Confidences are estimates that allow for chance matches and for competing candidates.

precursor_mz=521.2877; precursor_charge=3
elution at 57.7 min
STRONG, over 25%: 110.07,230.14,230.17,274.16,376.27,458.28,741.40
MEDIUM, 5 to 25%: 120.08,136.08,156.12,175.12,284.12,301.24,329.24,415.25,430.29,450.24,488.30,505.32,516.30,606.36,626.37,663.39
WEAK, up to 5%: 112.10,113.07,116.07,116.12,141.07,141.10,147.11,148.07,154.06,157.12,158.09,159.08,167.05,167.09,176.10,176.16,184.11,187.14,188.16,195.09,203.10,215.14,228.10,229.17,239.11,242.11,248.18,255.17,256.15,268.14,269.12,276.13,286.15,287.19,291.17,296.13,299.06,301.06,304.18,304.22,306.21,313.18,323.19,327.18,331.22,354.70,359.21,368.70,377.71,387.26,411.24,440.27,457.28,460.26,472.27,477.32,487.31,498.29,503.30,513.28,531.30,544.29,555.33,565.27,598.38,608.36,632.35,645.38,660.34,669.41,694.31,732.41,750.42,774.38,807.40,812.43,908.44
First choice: [+229.1629]-VEPADASGTEK[+229.1629]
Reliability: confident
Other candidates: n/a
Formula: C61[13C]8H114N14[15N]2O24 | Calculated monoisotopic mass: 1560.8401 Da | Precursor error: +0.8 ppm | Cleavages seen: 10 of 10 | From protein: 4-trimethylaminobutyraldehyde dehydrogenase (ALDH9A1, P49189) | Precursor neutral mass: 1560.841 Da | Order taken from the database: none
Fragment matches: {"whole tag": 230.17, "int PAD": 284.12, "a1": 301.24, "y4-H2O^2+": 323.19, "b1": 329.24, "y1": 376.27, "a2": 430.29, "b2-H2O": 440.27, "b2": 458.28, "y2-H2O": 487.31, "y2": 505.32, "b3": 555.33, "a4": 598.38, "y3": 606.36, "b4-H2O": 608.36, "b4": 626.37, "y4-H2O": 645.38, "y4": 663.39, "y5-H2O": 732.41, "b5": 741.40, "y5": 750.42, "b6": 812.43}

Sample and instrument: Derived from Homo sapiens. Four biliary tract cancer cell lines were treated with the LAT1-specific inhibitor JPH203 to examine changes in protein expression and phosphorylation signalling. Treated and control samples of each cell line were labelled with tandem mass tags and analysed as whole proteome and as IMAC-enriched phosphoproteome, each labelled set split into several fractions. Conditions of this sample: strain: KKU-100; material: biliary tract cancer cells; extract: whole proteome. The sample was digested using trypsin. The peptides were measured on Q Exactive.